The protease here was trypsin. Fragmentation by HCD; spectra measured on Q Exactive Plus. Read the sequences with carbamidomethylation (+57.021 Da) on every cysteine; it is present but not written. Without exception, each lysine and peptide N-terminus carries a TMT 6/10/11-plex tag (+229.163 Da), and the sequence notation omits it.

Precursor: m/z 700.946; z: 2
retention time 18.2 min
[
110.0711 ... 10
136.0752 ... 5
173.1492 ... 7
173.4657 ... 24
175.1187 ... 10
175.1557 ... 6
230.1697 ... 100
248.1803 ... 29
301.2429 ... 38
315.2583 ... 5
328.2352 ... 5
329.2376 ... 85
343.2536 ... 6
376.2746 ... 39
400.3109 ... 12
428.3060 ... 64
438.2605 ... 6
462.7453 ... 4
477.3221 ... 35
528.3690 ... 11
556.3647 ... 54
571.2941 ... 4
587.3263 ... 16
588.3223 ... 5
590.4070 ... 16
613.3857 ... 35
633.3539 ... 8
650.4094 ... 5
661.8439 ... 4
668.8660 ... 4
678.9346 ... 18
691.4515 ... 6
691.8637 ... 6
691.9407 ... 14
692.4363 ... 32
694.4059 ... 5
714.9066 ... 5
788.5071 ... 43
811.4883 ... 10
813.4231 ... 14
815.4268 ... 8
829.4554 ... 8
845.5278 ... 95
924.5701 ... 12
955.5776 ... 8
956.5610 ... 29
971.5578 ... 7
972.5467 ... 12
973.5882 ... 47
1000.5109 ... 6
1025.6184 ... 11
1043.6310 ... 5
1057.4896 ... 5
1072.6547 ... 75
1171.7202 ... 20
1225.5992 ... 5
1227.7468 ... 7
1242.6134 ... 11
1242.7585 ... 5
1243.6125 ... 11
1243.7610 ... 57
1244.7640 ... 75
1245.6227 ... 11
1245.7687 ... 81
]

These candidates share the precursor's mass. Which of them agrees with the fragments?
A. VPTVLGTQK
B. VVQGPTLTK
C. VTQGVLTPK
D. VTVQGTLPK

Pick B, VVQGPTLTK.

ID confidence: 0.99
Identified fragments:
- 230.1697: tag ion
- 301.2429: a1
- 329.2376: b1
- 376.2746: y1
- 400.3109: a2
- 428.3060: b2
- 477.3221: y2
- 528.3690: a3
- 556.3647: b3
- 590.4070: y3
- 613.3857: b4
- 691.4515: y4
- 691.9407: precursor-H2O 2+
- 692.4363: precursor-NH3 2+
- 788.5071: y5
- 811.4883: b6
- 845.5278: y6
- 924.5701: b7
- 955.5776: y7-H2O
- 956.5610: y7-NH3
- 973.5882: y7
- 1025.6184: b8
- 1072.6547: y8